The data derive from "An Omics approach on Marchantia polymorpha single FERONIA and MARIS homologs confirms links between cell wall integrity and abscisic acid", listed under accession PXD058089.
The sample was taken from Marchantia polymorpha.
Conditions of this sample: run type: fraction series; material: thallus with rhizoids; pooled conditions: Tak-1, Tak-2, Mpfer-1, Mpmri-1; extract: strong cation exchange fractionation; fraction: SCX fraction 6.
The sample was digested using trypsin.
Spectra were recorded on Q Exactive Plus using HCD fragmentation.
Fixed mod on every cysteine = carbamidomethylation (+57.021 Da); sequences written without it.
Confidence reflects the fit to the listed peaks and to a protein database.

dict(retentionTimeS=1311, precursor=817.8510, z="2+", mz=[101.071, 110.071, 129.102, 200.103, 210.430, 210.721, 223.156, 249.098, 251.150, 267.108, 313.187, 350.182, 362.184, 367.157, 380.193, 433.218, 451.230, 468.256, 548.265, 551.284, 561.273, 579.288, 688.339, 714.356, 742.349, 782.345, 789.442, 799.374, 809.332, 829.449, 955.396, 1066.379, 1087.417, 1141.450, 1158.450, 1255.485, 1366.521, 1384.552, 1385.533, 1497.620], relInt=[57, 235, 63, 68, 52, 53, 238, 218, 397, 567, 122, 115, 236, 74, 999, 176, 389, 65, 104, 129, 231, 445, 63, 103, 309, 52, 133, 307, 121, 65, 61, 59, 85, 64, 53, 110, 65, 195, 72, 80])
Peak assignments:
548.265 → y5
955.396 → y8
1141.450 → y10
1255.485 → y11
1384.552 → y12
1497.620 → y13
251.150 → b2
380.193 → b3
1087.417 → b9
1158.450 → b10
129.102 → y1-18
1366.521 → y12-18
362.184 → b3-18
223.156 → a2
809.332 → p-17^2
110.071 → Imm-H
Interpretation: HLENGEYEDANSEK - confident
Cleavages seen: 7 of 13
Stretches of unproven order: G5-E6, Y7-D9, N11-K14